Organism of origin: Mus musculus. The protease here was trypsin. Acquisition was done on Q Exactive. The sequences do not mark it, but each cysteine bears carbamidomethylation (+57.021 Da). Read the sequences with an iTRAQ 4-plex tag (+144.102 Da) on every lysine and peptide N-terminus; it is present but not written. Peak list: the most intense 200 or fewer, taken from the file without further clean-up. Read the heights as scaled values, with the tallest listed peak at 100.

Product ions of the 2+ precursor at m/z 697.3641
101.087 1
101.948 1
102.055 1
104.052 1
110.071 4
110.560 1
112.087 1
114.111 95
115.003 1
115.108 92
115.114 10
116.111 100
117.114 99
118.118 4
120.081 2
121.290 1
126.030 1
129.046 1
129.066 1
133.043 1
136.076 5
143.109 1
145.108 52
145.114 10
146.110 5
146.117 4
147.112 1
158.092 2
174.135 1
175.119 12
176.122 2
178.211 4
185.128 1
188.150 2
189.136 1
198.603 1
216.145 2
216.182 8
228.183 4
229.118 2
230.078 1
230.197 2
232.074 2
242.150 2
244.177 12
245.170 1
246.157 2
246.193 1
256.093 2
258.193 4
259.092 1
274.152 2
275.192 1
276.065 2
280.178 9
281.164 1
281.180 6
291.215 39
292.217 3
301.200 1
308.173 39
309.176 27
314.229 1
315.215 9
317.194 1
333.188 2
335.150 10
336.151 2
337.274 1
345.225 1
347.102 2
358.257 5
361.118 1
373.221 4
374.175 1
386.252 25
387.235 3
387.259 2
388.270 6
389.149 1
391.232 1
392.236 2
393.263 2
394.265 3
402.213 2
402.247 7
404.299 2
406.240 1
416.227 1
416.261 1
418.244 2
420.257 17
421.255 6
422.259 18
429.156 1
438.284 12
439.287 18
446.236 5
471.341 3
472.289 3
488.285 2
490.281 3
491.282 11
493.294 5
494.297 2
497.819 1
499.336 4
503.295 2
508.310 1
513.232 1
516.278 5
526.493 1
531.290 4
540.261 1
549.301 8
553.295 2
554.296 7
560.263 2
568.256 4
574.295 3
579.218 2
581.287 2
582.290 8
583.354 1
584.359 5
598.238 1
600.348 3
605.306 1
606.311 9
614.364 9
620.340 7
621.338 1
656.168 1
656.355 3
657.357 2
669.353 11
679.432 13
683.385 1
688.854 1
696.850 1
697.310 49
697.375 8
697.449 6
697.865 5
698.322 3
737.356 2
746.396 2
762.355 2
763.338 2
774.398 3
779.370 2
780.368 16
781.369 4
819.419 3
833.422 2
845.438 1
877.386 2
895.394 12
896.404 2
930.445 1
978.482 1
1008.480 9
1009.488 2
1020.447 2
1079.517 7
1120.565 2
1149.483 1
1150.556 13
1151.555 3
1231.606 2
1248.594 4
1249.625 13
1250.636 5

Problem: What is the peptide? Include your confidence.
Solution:
1. VAALDCAEEK: almost certain, 99%

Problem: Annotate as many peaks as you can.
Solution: 116.111 [tag reporter]; 117.114 [tag reporter]; 114.111 [tag reporter]; 115.108 [tag reporter]; 145.108 [cleaved tag]; 291.215 [y1]; 386.252 [b3]; 420.257 [y2]; 780.368 [y5]; 1150.556 [y9]; 895.394 [y6]; 244.177 [b1]; 115.114 [tag reporter]; 1008.480 [y7]; 614.364 [b5]; 315.215 [b2]; 549.301 [y3]; 216.182 [a1]; 620.340 [y4]; 402.247 [y2-H2O]; 1079.517 [y8]; 146.110 [cleaved tag isotope]; 358.257 [a3]; 531.290 [y3-H2O]; 118.118 [tag reporter isotope]; 499.336 [b4]; 781.369 [y5 isotope]; 471.341 [a4]; 1151.555 [y9 isotope]; 292.217 [y1 isotope]; 774.398 [b6]; 746.396 [a6]; 763.338 [y5-NH3]; 347.102 [int DCA]; 762.355 [y5-H2O]; 1009.488 [y7 isotope]; 387.259 [b3 isotope]; 877.386 [y6-H2O]; 896.404 [y6 isotope]; 845.438 [b7]; 540.261 [y8 2+]; 621.338 [y4 isotope]; 133.043 [imm(C(cam))]; 688.854 [prec-NH3 2+]; 361.118 [int CAE]; 389.149 [int LDC]; 102.055 [imm(E)]; 147.112 [cleaved tag 2nd isotope]